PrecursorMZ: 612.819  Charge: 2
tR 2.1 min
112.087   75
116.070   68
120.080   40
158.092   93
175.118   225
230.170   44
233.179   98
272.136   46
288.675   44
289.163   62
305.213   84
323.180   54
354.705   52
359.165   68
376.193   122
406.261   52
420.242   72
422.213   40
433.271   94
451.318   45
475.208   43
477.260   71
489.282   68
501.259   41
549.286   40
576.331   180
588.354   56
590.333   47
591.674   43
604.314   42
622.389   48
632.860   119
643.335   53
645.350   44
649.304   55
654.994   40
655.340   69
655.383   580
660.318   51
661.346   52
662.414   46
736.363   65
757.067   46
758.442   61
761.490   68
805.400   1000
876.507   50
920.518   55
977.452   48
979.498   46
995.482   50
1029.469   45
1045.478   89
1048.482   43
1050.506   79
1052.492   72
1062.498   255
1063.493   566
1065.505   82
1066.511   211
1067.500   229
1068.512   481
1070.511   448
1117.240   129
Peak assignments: y1 = 175.118, y3 = 289.163, y4 = 376.193, y5 = 489.282, y6 = 649.304, y8 = 805.400, b1 = 420.242, b2 = 477.260, b3 = 576.331, b4 = 736.363, b8 = 1050.506, y1-NH3 = 158.092, y3-NH3 = 272.136, y4-NH3 = 359.165, prec-NH3++ = 604.314, immonium R-NH3 = 112.087, whole tag = 305.213
Matches:
1. (tmtpro)-DGVC(cam)LSGGR (99%)
Modified residues: a TMTpro tag on the N-terminus and carbamidomethylation on C4 | Theoretical neutral mass: 1223.6253 Da | Explained intensity: 32% | Bonds covered: 7 of 8 | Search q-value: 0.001 | From protein: Pre-B-cell leukemia transcription factor-interacting protein 1 (PBXIP1, Q96AQ6) | Species: Homo sapiens | Cleavage: one end was not made by the enzyme | Order taken from the database: none

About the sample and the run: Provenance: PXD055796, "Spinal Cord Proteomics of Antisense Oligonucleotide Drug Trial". organism=Homo sapiens. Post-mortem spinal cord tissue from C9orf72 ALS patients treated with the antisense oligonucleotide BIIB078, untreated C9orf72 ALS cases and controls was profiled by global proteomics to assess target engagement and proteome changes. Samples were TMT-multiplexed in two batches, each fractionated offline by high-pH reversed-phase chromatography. Digestion protease: trypsin. Fragmentation by HCD; spectra measured on Orbitrap Astral.